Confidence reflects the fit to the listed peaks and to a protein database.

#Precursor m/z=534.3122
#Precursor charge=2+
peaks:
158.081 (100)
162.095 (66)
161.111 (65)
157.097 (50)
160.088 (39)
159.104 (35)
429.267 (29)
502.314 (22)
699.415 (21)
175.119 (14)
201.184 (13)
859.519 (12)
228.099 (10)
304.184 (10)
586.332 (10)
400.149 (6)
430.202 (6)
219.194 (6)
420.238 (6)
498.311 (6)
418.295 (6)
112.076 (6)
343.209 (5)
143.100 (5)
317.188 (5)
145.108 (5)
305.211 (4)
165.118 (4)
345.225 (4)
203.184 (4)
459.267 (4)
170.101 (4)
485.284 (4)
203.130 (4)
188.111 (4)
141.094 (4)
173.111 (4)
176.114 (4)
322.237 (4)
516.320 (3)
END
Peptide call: (itraq8)-LTGM(ox)AVR
Conf.: 90%
PTMs: an iTRAQ 8-plex tag on the N-terminus and oxidation on M4 | Precursor mass error: -1.2 ppm | Share of listed intensity explained: 10% | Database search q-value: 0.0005 | Protein: Glyceraldehyde-3-phosphate dehydrogenase (GapC2, Q9M7R3) | Taxon: Phaeodactylum tricornutum | Precursor neutral mass: 1066.610 Da | Residues whose order the peaks leave open: T2-M4, A5-V6
Fragment ions:
ion	m/z
y1	175.119
tag ion	305.211
y3	345.225
b1	418.295
y5-CH4SO	485.284
prec-CH4SO^2+	502.314
y6-CH4SO	586.332

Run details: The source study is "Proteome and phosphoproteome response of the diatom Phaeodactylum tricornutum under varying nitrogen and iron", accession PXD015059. Sample species: Phaeodactylum tricornutum. Recorded for this sample: material: cells. Proteolysis was carried out with trypsin. Mass spectrometer used: LTQ Orbitrap Velos.